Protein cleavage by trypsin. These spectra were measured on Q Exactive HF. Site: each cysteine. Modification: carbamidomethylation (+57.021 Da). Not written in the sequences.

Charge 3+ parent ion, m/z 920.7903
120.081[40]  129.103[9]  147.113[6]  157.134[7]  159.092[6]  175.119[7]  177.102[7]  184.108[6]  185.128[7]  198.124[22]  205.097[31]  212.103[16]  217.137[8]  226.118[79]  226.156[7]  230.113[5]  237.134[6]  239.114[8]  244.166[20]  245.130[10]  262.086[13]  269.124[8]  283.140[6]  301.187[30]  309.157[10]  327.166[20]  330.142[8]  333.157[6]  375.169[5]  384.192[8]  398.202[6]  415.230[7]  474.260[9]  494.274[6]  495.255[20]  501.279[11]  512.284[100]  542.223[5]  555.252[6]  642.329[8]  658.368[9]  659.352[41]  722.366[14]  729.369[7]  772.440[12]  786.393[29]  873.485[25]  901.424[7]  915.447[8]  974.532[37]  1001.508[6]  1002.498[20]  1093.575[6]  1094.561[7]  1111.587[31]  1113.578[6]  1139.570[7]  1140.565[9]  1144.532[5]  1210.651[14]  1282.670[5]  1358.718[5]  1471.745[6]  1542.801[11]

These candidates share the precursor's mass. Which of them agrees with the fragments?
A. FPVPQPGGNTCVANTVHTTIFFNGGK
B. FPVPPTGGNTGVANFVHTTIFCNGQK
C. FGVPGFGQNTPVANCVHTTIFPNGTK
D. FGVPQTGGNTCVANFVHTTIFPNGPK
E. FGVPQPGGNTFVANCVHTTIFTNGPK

FGVPQTGGNTCVANFVHTTIFPNGPK, choice D. Per candidate, the matched b and y ions number 2 for A, 2 for B, 2 for C, 13 for D and 5 for E.

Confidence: confident, 99%
Marked peaks: 147.113 -> y1 +K; 244.166 -> y2 +P; 301.187 -> y3 +G; 415.230 -> y4 +N; 512.284 -> y5 +P; 659.352 -> y6 +F; 772.440 -> y7 +I; 873.485 -> y8 +T; 974.532 -> y9 +T; 1111.587 -> y10 +H; 1210.651 -> y11 +V; 1542.801 -> y14 +ANF; 205.097 -> b2 +FG; 129.103 -> y1-H2O; 226.156 -> y2-H2O; 398.202 -> y4-NH3; 495.255 -> y5-NH3; 642.329 -> y6-NH3; 1093.575 -> y10-H2O; 1094.561 -> y10-NH3; 177.102 -> a2; 184.108 -> int PN-CO; 198.124 -> int PQ-CO; 212.103 -> int PN; 226.118 -> int PQ; 230.113 -> int QT; 237.134 -> int VH; 239.114 -> int HT; 245.130 -> int FP; 262.086 -> int TC; 269.124 -> int PNG; 309.157 -> int PQT-H2O; 327.166 -> int PQT; 330.142 -> int TGGN; 333.157 -> int ANF; 555.252 -> int PQTGGN; 120.081 -> immonium F